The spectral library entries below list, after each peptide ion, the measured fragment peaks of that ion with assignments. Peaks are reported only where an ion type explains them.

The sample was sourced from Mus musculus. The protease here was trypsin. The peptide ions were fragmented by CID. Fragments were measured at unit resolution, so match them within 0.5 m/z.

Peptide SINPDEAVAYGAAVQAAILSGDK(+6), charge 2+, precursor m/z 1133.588
[709.36,333] = y(7)
[879.43,126] = b(9)-H2O
[908.60,397] = y(9)
[909.62,132] = y(9) isotope
[1007.54,181] = y(10)
[1060.37,184] = b(10)
[1078.56,559] = y(11)
[1149.67,123] = y(12)
[1206.65,1000] = y(13)
[1207.51,228] = y(13) isotope
[1369.87,478] = y(14)
[1370.72,209] = y(14) isotope
[1440.85,661] = y(15)
[1486.66,222] = b(15)
[1487.85,134] = b(15) isotope
[1539.94,141] = y(16)
P(correct): 99%

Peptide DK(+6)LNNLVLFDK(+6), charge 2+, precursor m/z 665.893
[232.21,347] = b(2)-H2O
[250.10,160] = b(2)
[268.24,225] = y(2)
[345.22,177] = b(3)-H2O
[363.21,235] = b(3)
[415.28,576] = y(3)
[477.24,85] = b(4)
[528.33,812] = y(4)
[529.24,160] = y(4) isotope
[591.42,85] = b(5)
[608.52,720] = y(10)++
[627.30,330] = y(5)
[628.39,112] = y(5) isotope
[656.86,626] = p-H2O++
[687.28,127] = b(6)-NH3
[704.35,94] = b(6)
[740.49,182] = y(6)
[741.42,97] = y(6) isotope
[803.41,224] = b(7)
[804.43,111] = b(7) isotope
[854.50,279] = y(7)
[855.38,154] = y(7) isotope
[899.46,133] = b(8)-NH3
[916.54,336] = b(8)
[917.59,157] = b(8) isotope
[968.55,969] = y(8)
[969.56,490] = y(8) isotope
[1063.60,287] = b(9)
[1064.74,105] = b(9) isotope
[1081.67,1000] = y(9)
[1082.58,483] = y(9) isotope
[1178.59,307] = b(10)
[1179.66,138] = b(10) isotope
P(correct): 99%